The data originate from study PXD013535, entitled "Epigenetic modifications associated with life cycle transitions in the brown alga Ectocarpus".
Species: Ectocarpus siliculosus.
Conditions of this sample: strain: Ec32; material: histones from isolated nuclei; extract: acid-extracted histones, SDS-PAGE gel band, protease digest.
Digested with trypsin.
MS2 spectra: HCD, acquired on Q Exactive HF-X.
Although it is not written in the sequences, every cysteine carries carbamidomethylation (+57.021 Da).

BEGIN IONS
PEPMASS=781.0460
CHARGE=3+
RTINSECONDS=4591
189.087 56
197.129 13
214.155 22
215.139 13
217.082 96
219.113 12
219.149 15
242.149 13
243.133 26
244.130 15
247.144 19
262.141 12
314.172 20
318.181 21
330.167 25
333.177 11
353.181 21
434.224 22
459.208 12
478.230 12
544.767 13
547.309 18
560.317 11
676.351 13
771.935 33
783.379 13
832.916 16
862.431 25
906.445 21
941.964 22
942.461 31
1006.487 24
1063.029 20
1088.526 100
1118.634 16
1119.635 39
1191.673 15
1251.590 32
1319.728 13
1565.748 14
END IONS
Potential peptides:
- SELEAFVADKYPEWELTADK (99%)
PTMs: none; Molecular formula: C107H157N23O36; Precursor error: +0.0 ppm; Bond coverage: 14 of 19; Source protein: CSN8/PSMD8/EIF3K domain-containing protein (Esi_0074_0060, D8LSK6); Protein's organism: Ectocarpus siliculosus; Observed mass: 2340.116 Da; Residues whose order the peaks leave open: S1-E2, A8-K10, P12-E13, D19-K20
Fragment annotation: 262.141 = y2; 333.177 = y3; 434.224 = y4; 547.309 = y5; 676.351 = y6; 862.431 = y7; 1088.526 = y9; 544.767 = y9^2; 1251.590 = y10; 1565.748 = y13; 783.379 = y13^2; 832.916 = y14^2; 906.445 = y15^2; 941.964 = y16^2; 1006.487 = y17^2; 1063.029 = y18^2; 217.082 = b2; 330.167 = b3; 459.208 = b4; 244.130 = y2-H2O; 189.087 = a2; 197.129 = internal LT-H2O; 215.139 = internal LT; 219.113 = internal AF; 219.149 = internal FV-CO; 243.133 = internal EL; 247.144 = internal FV; 314.172 = internal LEA; 318.181 = internal AFV; 478.230 = internal ADKY; 942.461 = y16^2 iso1